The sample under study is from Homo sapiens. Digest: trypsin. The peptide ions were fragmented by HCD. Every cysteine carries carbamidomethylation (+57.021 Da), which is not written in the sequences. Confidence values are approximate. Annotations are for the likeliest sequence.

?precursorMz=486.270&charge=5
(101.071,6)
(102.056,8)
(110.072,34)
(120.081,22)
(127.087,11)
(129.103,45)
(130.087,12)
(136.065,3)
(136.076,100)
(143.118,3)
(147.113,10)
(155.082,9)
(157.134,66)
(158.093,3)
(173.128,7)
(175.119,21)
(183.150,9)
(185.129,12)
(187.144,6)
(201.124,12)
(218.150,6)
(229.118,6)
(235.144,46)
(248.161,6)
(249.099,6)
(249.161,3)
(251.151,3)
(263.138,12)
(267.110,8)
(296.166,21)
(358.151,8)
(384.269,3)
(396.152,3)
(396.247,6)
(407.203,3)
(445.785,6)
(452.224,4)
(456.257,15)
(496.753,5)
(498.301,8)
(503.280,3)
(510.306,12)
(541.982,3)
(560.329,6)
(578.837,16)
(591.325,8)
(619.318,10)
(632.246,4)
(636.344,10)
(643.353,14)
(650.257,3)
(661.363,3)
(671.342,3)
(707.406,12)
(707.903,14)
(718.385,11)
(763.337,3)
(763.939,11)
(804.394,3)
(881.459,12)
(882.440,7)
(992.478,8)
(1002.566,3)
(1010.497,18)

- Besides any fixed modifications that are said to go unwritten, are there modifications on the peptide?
  Modifications to report: none.

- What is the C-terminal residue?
  R (arginine).

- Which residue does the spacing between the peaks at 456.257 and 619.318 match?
  The distance between the peaks is 163.061, which fits the residue mass of tyrosine (Y), 163.063.

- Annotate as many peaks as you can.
  y(1) = 175.12; y(6)^2 = 396.25; y(7)^2 = 445.79; y(8)^2 = 510.31; y(9)^2 = 578.84; y(10)^2 = 643.35; y(11)^2 = 707.41; y(12)^2 = 763.94; y(13)^3 = 541.98; b(2) = 185.13; b(4) = 456.26; b(5) = 619.32; b(7) = 804.39; b(11)^2 = 636.34; y(1)-NH3 = 158.09; y(4)-NH3 = 560.33; y(8)-NH3 = 1002.57; a(2) = 157.13; a(5) = 591.33; int GP-CO = 127.09; int GP = 155.08; int VT-CO = 173.13; int VT = 201.12; int EV = 229.12; int EH-H2O = 249.10; int EH = 267.11; int EHE = 396.15; Q immonium = 101.07; E immonium = 102.06; H immonium = 110.07; F immonium = 120.08; Y immonium = 136.08; y(11)^2 M+1 = 707.90

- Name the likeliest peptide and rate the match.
  AIRDYQGPLKEHEVTIFVRR (confidence 99%)

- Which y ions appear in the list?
  y1, y6, y7, y8, y9, y10, y11, y12 and y13.

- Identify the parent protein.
  ATP-citrate synthase (ACLY, P53396), residues 360 to 379.

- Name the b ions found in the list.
  b2, b4, b5, b7 and b11.